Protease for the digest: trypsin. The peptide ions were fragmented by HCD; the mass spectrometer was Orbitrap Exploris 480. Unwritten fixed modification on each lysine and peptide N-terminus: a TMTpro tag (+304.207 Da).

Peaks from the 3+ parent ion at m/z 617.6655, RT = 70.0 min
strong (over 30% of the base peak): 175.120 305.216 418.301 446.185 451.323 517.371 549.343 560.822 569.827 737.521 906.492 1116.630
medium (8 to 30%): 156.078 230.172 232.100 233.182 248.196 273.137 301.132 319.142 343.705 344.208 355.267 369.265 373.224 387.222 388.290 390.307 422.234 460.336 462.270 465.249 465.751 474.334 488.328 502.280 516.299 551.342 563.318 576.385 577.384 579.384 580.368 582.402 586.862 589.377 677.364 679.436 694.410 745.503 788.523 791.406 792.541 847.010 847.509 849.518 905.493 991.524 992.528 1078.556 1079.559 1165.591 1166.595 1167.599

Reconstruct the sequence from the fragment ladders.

Precursor (3+) at m/z 617.6655: neutral mass 1849.975 Da.

y series, read from the C-terminus, starting from water plus a proton (19.018):
y1 175.120: +156.102 = R
y(n) 462.270: +287.150 = a gap, perhaps M + R
y(n) 563.318: +101.048 = T
y(n) 677.364: +114.046 = N
y(n) 791.406: +114.042 = N
y(n) 991.524: +200.118 = a gap, perhaps L/I + S, or T + V
y(n) 1078.556: +87.032 = S
y(n) 1165.591: +87.035 = S
Last y ion to whole peptide (MH+): 685.39 = a stretch that the mass alone does not identify

b series, N-terminal residue first, counted from a proton (1.007):
b1 418.301: +417.294 = L/I with the terminal +304.21
b2 549.343: +131.042 = M

From b 549.343, y 1165.591 and the neutral mass: 137.06 = H

These singly charged ions give only part of the sequence: LMHSS<200.118>NNT<287.150>R. Mass does not tell L from I, so L stands for either.

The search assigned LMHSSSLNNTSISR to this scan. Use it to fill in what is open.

SL weighs 200.116, for the gap of 200.118.
SIS weighs 287.148, for the gap of 287.150.
Calculated mass 1849.964 Da; observed 1849.975 Da.

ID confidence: 99%
Peak assignments: y1 at 175.120, cleaved tag at 305.216, b3(2+) at 343.705, b4(2+) at 387.222, a1 at 390.307, b1 at 418.301, y4 at 462.270, b6-H2O(2+) at 465.249, b2 at 549.343, y5 at 563.318, y6 at 677.364, y7 at 791.406, y9 at 991.524, y10 at 1078.556, y10 iso1 at 1079.559, y11 at 1165.591, y11 iso1 at 1166.595, y11 iso2 at 1167.599